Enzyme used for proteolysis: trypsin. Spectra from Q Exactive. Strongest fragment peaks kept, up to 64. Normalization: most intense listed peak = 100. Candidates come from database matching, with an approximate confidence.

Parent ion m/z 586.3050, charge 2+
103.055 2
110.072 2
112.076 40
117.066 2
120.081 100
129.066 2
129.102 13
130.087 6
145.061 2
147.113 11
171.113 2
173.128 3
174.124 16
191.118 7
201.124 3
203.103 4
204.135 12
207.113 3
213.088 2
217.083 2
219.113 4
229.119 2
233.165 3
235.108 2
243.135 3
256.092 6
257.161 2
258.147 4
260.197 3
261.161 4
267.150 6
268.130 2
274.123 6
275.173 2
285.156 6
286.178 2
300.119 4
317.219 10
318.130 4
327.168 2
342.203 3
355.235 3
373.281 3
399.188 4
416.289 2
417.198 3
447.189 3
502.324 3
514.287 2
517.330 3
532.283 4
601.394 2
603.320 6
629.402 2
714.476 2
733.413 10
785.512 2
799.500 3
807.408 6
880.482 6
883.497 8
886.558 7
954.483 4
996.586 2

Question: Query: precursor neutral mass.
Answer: 1170.595 Da; that is (m/z − 1.00728) times 2.

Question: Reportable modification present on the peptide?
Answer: No, there is none to report.

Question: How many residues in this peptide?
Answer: 11 residues in total.

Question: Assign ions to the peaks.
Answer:
147.113  y1+
204.135  y2+
317.219  y3+
416.289  y4+
517.330  y5+
733.413  y7+
880.482  y8+
145.061  b2+
129.102  y1-H2O+
130.087  y1-NH3+
274.123  b3-H2O+
117.066  a2+
171.113  int. LG
173.128  int. TV-CO
201.124  int. TV
207.113  int. SF-CO
217.083  int. SE
235.108  int. SF
300.119  int. SET-H2O
318.130  int. SET
417.198  int. SETV
120.081  imm(F)

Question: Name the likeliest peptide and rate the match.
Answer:
1) GSFFSETVLGK (99%)
Another precursor seems to contribute: AFFGFAGSVNR (2+, m/z 586.80): b2+ 219.113, y5+ 532.283, y6+ 603.320, y8+ 807.408, y9+ 954.483